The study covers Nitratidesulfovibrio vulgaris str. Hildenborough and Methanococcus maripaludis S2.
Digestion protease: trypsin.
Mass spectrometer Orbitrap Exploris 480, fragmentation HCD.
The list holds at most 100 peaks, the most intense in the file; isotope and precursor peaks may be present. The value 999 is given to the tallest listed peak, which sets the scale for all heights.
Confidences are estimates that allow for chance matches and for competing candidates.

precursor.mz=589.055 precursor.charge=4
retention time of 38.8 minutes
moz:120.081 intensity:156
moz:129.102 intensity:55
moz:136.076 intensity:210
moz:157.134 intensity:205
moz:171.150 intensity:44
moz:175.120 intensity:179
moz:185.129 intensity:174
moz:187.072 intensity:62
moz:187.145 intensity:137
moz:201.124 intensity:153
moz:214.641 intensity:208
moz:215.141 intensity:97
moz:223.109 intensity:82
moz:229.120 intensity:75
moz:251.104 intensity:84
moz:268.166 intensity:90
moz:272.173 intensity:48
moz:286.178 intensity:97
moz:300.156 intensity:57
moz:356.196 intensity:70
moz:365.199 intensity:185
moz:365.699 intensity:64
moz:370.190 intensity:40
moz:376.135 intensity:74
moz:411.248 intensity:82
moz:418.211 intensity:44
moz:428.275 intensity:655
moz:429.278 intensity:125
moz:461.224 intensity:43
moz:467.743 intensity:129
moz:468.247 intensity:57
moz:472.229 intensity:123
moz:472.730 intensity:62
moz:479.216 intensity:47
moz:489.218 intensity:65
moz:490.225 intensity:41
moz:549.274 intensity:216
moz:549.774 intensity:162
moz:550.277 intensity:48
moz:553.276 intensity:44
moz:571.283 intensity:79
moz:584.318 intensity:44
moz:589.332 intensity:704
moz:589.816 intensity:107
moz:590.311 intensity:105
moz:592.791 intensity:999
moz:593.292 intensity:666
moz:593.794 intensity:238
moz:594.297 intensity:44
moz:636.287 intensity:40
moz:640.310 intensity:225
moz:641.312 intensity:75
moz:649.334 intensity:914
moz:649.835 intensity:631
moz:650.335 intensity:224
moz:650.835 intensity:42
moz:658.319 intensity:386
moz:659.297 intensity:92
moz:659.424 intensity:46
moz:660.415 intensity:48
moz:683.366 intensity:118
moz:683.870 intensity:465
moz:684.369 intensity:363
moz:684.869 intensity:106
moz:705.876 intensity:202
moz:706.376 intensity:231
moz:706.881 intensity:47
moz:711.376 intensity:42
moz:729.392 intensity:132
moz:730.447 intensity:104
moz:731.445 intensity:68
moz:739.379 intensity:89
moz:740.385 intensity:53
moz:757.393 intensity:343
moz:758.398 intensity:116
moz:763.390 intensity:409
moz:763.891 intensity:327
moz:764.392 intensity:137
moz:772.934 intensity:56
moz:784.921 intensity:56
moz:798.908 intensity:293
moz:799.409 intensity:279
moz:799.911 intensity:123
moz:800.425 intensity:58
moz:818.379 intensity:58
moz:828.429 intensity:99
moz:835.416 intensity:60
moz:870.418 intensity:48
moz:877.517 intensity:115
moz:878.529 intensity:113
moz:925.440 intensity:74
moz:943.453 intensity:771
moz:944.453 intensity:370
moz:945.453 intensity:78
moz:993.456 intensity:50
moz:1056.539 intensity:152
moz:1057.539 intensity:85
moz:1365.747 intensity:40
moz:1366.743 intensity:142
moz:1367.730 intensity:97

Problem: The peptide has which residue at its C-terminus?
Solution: R = arginine.

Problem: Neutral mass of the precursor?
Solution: 2352.191 Da, i.e. (m/z − 1.00728) × 4.

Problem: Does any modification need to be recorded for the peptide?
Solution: No modification to report.

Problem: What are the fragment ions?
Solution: y9^2 = 592.791 | y10^2 = 649.334 | b9 = 943.453 | y9^2 13C = 593.292 | y3 = 428.275 | y10^2 13C = 649.835 | y12^2 = 763.390 | b6 = 658.319 | b9 13C = 944.453 | b7 = 757.393 | y12^2 13C = 763.891 | y13^2 = 798.908 | y13^2 13C = 799.409 | y9^2 13C2 = 593.794 | y11^2 13C = 706.376 | b6-18 = 640.310 | y10^2 13C2 = 650.335 | y8^2 = 549.274 | imm(Y) = 136.076 | y3^2 = 214.641 | y11^2 = 705.876 | y1 = 175.120 | y8^2 13C = 549.774 | LS internal = 201.124 | b10 = 1056.539 | y12^2 13C2 = 764.392 | a7 = 729.392 | y7^2 = 467.743 | y3 13C = 429.278 | b9^2 = 472.229 | y13^2 13C2 = 799.911 | b7 13C = 758.398 | b8 = 828.429 | y3^2 13C = 215.141 | b7-18 = 739.379 | b10 13C = 1057.539 | SY internal = 251.104 | y3-17 = 411.248 | SY-28 internal = 223.109 | b5 = 571.283 | b9 13C2 = 945.453 | DI internal = 229.120 | b6-18 13C = 641.312 | b9-18 = 925.440 | b9^2 13C = 472.730 | AD internal = 187.072 | y6 = 835.416 | y6-17 = 818.379 | a8 = 800.425 | y7^2 13C = 468.247 | ADI internal = 300.156 | b7-18 13C = 740.385 | y8^2 13C2 = 550.277 | SYVE internal = 479.216 | y11^2 13C2 = 706.881 | y9^2 13C3 = 594.297 | y6^2 = 418.211 | b5-18 = 553.276 | y10^2 13C3 = 650.835 | b7-18^2 = 370.190

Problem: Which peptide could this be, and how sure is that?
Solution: EIRGDSVADILSYVEYDPRR
Estimated confidence: 0.99

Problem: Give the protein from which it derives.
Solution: Arginine decarboxylase (speA, Q72F01, Nitratidesulfovibrio vulgaris), residues 598 to 617.

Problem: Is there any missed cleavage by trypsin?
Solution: Yes, 2; the enzyme did not cut after R3 and R19.

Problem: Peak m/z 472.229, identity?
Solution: mz=472.229; ion=b9^2; description=the first 9 residues (EIRGDSVAD), charge 2+

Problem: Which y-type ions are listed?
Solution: y1, y3, y6, y7, y8, y9, y10, y11, y12 and y13.